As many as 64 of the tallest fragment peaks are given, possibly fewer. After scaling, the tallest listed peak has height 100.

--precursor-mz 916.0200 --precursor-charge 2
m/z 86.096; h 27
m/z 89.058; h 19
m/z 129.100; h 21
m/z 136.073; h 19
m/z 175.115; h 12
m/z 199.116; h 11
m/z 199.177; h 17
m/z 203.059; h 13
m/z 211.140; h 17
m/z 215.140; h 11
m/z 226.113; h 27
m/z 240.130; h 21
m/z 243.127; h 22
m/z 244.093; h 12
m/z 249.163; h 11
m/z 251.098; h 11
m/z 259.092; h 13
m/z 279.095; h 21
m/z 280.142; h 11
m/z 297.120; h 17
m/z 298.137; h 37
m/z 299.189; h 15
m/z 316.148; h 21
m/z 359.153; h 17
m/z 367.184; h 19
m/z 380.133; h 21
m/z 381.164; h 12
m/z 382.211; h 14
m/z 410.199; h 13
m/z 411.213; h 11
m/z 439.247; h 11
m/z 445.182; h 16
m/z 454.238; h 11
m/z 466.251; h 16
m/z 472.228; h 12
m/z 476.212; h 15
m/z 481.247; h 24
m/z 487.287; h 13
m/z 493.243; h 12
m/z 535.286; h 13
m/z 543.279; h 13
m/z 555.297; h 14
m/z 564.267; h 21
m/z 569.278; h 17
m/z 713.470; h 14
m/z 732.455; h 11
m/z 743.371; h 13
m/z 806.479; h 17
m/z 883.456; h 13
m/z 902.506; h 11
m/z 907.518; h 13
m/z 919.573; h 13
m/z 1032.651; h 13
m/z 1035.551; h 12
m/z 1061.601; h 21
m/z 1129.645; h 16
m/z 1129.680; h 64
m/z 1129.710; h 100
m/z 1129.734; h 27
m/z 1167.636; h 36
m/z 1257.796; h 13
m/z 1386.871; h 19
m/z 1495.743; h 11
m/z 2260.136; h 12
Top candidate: DSLEEKPLLYLLLER
Match confidence: firm
Chemical formula: C84H139N19O26; Theoretical neutral mass: 1830.0139 Da; Bond coverage: 9 of 14
Fragment matches: y9 1129.710 | b3-H2O 298.137 | imm L/I 86.096 | b3 316.148 | imm Y 136.073 | y11 1386.871 | y6 806.479 | b4 445.182 | internal PLLYLL 713.470 | b2 203.059 | y8 1032.651 | internal PLLY 487.287 | precursor-NH3++ 907.518 | y10 1257.796 | y7 919.573 | y1 175.115 | y7-NH3 902.506

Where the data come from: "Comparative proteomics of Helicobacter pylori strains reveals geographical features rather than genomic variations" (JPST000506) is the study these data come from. Cleavage enzyme: trypsin.